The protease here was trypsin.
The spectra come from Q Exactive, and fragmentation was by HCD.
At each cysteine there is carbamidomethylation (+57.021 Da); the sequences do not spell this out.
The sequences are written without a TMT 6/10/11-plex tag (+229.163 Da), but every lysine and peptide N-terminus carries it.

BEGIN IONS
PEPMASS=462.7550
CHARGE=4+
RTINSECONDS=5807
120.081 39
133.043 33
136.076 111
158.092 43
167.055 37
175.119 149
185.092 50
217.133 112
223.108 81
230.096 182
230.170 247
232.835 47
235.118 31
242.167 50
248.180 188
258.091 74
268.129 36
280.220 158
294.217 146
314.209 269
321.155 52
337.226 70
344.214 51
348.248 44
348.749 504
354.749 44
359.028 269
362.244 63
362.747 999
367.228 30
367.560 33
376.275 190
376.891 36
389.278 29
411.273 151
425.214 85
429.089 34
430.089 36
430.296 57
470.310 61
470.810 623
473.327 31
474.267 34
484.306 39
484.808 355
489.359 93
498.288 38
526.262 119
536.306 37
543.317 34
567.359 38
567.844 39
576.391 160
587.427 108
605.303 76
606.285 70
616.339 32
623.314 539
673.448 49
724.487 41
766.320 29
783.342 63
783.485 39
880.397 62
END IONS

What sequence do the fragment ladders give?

The precursor's neutral mass is 1846.991 Da, given m/z 462.7550 and charge 4+.

With water plus a proton (19.018) as the starting point, the y ladder from the C-terminus reads:
y1 175.119: +156.101 = R
y3 425.214: +250.095 = a gap, perhaps S + Y
y4 526.262: +101.048 = T
y5 623.314: +97.052 = P
y6 783.342: +160.028 = C(+57.02)
y7 880.397: +97.055 = P
Last y ion to MH+: 967.60 = an unresolved gap

b ladder from the N-terminus, baseline proton = 1.007:
b1 587.427: +586.420 = K(+229.16) with the terminal +229.16
b2 724.487: +137.060 = H

Joining the ladders at b 724.487 and y 880.397: 244.12 = a gap, perhaps F + P, or L/I + M

That gives KH[gap 244.12]PCPT[gap 250.095]R; these steps do not settle the rest.

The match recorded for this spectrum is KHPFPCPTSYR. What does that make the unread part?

244.12 = PF (calculated 244.121)
250.095 = SY (calculated 250.095)
Its calculated mass is 1846.992 Da, and the precursor gives 1846.991.

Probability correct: 0.99
Peaks accounted for: 175.119 [y1]; 425.214 [y3]; 526.262 [y4]; 623.314 [y5]; 783.342 [y6]; 880.397 [y7]; 587.427 [b1]; 294.217 [b1(2+)]; 724.487 [b2]; 362.747 [b2(2+)]; 242.167 [b2(3+)]; 411.273 [b3(2+)]; 484.808 [b4(2+)]; 158.092 [y1-NH3]; 321.155 [y2-NH3]; 605.303 [y5-H2O]; 606.285 [y5-NH3]; 766.320 [y6-NH3]; 230.096 [int PC-CO]; 235.118 [int HP]; 258.091 [int PC]; 120.081 [F immonium]; 133.043 [C(cam) immonium]; 136.076 [Y immonium]; 230.170 [tag ion]